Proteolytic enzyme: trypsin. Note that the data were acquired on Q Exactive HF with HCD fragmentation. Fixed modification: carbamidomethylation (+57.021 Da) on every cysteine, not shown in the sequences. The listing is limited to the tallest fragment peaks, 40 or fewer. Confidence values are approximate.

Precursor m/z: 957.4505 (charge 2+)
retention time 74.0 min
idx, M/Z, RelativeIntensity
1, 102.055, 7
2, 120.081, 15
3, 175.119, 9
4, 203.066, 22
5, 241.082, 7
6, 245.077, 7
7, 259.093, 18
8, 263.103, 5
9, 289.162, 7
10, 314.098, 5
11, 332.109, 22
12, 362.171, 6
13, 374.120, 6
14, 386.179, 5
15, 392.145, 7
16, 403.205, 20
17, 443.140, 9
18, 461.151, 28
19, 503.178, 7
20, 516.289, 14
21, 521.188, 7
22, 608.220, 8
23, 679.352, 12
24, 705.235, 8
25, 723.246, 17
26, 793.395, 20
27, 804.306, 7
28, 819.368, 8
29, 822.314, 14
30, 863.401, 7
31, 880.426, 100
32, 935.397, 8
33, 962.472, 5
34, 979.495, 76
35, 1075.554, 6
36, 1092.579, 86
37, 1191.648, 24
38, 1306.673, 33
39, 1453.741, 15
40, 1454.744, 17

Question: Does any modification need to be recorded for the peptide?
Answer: None.

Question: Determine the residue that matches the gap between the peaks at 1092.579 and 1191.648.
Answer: Peak-to-peak difference 99.069; matches valine (V), residue mass 99.068.

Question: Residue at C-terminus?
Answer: Arginine (R)

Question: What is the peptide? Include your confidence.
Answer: SDEEFDVLVSNYINNR
How sure: 0.99
Alternative assignments: none in contention

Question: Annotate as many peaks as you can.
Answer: 880.43 y7, 1092.58 y9, 979.50 y8, 1306.67 y11, 461.15 b4, 1191.65 y10, 332.11 b3, 203.07 b2, 403.21 y3, 793.40 y6, 259.09 int. EE, 723.25 b6, 1454.74 y12 M+1, 1453.74 y12, 120.08 immonium F, 516.29 y4, 822.31 b7, 679.35 y5, 175.12 y1, 443.14 b4-H2O, 935.40 b8, 705.24 b6-H2O, 608.22 b5, 245.08 int. DE, 241.08 int. EE-H2O, 863.40 y7-NH3, 289.16 y2, 392.15 int. EFD, 521.19 int. DEEF, 102.06 immonium E, 804.31 b7-H2O, 374.12 int. DEE, 362.17 int. FDV, 1075.55 y9-NH3, 263.10 int. FD, 314.10 b3-H2O, 962.47 y8-NH3, 386.18 y3-NH3